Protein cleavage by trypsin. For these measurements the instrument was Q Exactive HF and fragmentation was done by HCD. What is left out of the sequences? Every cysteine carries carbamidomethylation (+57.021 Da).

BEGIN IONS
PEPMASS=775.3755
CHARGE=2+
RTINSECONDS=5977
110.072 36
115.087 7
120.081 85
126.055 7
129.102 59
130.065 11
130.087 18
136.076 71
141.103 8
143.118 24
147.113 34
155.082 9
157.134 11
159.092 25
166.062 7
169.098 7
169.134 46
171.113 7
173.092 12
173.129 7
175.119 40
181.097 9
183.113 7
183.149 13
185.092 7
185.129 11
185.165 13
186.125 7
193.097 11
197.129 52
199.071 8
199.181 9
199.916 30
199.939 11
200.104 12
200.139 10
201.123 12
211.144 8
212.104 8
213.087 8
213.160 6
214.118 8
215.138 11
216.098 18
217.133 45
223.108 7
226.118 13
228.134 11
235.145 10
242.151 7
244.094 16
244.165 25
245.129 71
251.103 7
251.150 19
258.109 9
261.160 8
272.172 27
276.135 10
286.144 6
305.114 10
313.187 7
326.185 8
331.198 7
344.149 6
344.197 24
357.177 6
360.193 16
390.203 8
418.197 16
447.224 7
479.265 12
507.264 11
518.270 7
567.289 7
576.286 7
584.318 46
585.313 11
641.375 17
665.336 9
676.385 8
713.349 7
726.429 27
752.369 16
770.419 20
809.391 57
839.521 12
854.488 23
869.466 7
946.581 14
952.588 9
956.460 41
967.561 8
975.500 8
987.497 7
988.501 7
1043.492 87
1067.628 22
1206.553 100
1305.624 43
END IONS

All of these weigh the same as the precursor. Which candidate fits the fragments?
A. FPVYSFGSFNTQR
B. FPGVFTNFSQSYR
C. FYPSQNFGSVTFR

A

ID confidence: 99%
Assigned peaks:
* 120.081 = imm F
* 136.076 = imm Y
* 175.119 = y1
* 217.133 = a2
* 245.129 = b2
* 326.185 = b3-H2O
* 344.197 = b3
* 360.193 = int PVY
* 447.224 = int PVYS
* 479.265 = a4
* 507.264 = b4
* 518.270 = y4
* 576.286 = b5-H2O
* 665.336 = y5
* 752.369 = y6
* 809.391 = y7
* 956.460 = y8
* 1043.492 = y9
* 1206.553 = y10
* 1305.624 = y11